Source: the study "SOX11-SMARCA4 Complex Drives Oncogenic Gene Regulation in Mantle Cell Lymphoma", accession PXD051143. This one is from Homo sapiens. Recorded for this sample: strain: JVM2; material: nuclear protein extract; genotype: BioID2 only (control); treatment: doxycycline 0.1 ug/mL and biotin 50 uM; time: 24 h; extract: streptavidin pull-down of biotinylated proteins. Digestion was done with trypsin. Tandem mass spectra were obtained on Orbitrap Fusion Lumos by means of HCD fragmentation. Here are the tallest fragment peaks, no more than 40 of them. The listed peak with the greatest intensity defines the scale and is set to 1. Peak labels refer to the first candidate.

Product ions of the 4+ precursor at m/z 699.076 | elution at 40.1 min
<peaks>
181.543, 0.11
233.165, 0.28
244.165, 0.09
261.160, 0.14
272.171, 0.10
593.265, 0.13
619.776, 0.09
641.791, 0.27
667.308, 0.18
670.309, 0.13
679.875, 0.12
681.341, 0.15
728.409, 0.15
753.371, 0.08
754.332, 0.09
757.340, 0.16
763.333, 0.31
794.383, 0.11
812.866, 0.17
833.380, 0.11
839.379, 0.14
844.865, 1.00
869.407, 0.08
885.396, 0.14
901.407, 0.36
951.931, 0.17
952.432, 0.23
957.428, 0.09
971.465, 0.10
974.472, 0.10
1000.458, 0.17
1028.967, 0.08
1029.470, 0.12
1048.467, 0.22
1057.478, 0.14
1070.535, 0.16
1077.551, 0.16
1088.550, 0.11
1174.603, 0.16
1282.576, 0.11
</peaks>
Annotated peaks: a2+ 233.165; b2+ 261.160; y9++ 593.265; y10++ 641.791; y16+++ 667.308; y5+ 670.309; y6+ 757.340; y12++ 763.333; b8+ 794.383; y13-CH4SO++ 812.866; y13++ 844.865; y14-CH4SO++ 869.407; y7+ 885.396; y14++ 901.407; y15++ 951.931; y15++ M+1 952.432; b10-H2O+ 974.472; y16++ 1000.458; y17++ 1028.967; y17++ M+1 1029.470; y8+ 1048.467; y18++ 1057.478; b11-NH3+ 1088.550; y10+ 1282.576
Top candidate: IFQGSFGGPTLYENPHYQSPNM(+15.99)HR [99%]
Chemical formula: C125H177N35O37S; Calculated monoisotopic mass: 2792.2765 Da; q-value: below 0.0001; Protein: Ribosome biogenesis protein BRX1 homolog (BRIX1, Q8TDN6); Residues: 243-266; Species: Homo sapiens; Observed mass: 2792.275 Da
Probably mixed in: KPPGPPPGPPPPQVVQMYGR, 3+, precursor 699.37. Ions: b8+ 728.409; y6+ 753.371; y9+ 1077.551; y10+ 1174.603